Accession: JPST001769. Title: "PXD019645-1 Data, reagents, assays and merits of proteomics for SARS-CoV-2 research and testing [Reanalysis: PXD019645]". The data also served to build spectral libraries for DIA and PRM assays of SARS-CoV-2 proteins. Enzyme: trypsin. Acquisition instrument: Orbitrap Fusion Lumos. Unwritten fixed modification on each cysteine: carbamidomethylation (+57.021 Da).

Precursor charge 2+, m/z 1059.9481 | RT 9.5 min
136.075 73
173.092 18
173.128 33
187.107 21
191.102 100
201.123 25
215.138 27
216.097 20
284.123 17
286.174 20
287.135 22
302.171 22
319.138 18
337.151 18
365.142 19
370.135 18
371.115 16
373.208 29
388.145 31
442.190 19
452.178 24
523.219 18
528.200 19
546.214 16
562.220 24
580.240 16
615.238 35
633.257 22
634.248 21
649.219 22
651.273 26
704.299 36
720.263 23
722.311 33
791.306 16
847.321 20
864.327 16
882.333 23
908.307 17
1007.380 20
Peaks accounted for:
191.10: y2
365.14: b4
452.18: b5
580.24: b6
651.27: b7
722.31: b8
882.33: b9
173.09: y2-18
286.17: y3-18
373.21: y4-18
562.22: b6-18
633.26: b7-18
634.25: b7-17
704.30: b8-18
864.33: b9-18
337.15: a4
173.13: internal-SL-28
187.11: internal-VS
201.12: internal-SL
215.14: internal-LT
216.10: internal-SQ
287.14: internal-SQA
302.17: internal-SLT
388.15: internal-QGSD
136.08: imm. Y
Likeliest peptide: GGSYSQAACSDSAQGSDVSLTA (0.90)
Chemical formula: C83H131N25O38S
Matched intensity: 71%
Backbone bonds with an ion: 7 of 21
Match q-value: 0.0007
Measured neutral mass: 2117.882 Da
Residues whose order the peaks leave open: G1-Y4, S10-L20, T21-A22